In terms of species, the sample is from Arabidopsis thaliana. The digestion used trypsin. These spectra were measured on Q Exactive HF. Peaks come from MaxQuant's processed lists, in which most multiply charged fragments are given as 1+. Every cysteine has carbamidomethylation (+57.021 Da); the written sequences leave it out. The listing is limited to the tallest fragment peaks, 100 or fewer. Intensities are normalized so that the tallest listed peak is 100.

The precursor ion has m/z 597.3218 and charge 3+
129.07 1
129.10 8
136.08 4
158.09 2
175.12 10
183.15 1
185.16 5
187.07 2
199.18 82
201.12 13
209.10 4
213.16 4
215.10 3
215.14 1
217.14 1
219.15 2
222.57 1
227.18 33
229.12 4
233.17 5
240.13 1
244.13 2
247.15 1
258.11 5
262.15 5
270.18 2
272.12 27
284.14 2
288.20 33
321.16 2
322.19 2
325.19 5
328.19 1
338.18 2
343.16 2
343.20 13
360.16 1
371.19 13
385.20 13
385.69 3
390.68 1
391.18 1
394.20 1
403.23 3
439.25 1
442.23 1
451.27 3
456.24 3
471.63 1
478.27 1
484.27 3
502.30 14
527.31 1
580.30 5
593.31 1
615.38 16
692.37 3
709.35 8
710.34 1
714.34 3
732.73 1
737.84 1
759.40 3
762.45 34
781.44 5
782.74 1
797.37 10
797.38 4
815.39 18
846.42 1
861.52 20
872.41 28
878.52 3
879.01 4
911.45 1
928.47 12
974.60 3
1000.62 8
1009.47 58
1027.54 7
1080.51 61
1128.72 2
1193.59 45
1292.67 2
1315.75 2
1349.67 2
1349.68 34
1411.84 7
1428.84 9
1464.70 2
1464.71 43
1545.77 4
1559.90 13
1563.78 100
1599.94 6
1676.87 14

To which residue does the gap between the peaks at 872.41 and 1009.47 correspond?
With a residue mass of 137.06, histidine (H) matches the gap of 137.06.

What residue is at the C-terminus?
Arginine, i.e. R.

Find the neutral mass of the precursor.
From (m/z − 1.00728) × 3 we get 1788.944 Da.

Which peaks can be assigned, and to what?
175.12 = y1, 338.18 = y2, 451.27 = y3, 580.30 = y4, 709.35 = y5, 872.41 = y6, 1009.47 = y7, 1080.51 = y8, 1193.59 = y9, 1292.67 = y10, 1349.68 = y11, 1464.71 = y12, 1563.78 = y13, 1676.87 = y14, 227.18 = b2, 158.09 = y1-NH3, 321.16 = y2-NH3, 1545.77 = y13-H2O, 199.18 = a2, 185.16 = internal IV-CO, 209.10 = internal AH, 213.16 = internal IV, 215.10 = internal VD, 270.18 = internal GVI, 272.12 = internal VDG, 322.19 = internal IAH, 328.19 = internal IVD, 371.19 = internal VDGV, 136.08 = imm Y

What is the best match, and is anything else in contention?
IIVDGVIAHYEELYR
Probability: 99%